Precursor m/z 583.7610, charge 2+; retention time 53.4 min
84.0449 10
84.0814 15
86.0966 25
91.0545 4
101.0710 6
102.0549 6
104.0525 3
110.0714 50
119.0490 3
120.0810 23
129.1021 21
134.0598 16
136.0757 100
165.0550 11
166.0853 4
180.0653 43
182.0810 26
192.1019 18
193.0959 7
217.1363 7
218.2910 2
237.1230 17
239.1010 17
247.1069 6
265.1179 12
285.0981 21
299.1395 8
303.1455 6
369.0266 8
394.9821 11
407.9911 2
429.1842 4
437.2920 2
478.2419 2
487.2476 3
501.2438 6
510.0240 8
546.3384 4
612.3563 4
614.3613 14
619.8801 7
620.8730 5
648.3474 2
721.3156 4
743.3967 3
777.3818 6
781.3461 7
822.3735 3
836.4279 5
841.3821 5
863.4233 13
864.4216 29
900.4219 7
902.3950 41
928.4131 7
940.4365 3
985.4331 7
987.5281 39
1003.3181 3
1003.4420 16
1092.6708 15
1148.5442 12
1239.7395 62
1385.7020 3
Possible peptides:
1. YTSSRDAFGY [very high]
Mods: none
Elemental formula: C52H71N13O18
Calculated monoisotopic mass: 1165.5040 Da
Error: +3.0 ppm
Intensity explained: 33%
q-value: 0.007
From protein: Rapamycin-insensitive companion of mTOR (RICTOR, Q6R327)
Protein's organism: Homo sapiens
Observed mass: 1165.507 Da
Peak labels: Imm-F (120.0810) | Imm-Y (136.0757) | y1 (182.0810) | a2 (237.1230) | y2 (239.1010) | b2-H2O (247.1069) | b2 (265.1179) | b7 (781.3461) | a8 (900.4219) | y8 (902.3950) | b8 (928.4131) | b9 (985.4331) | y9 (1003.4420)

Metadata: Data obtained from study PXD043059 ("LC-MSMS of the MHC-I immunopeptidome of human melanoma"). The specimen is from Homo sapiens. Recorded for this sample: extract: MHC class I immunoprecipitated peptides. The experiment did not involve protease digestion of the sample. Analysis was carried out on orbitrap.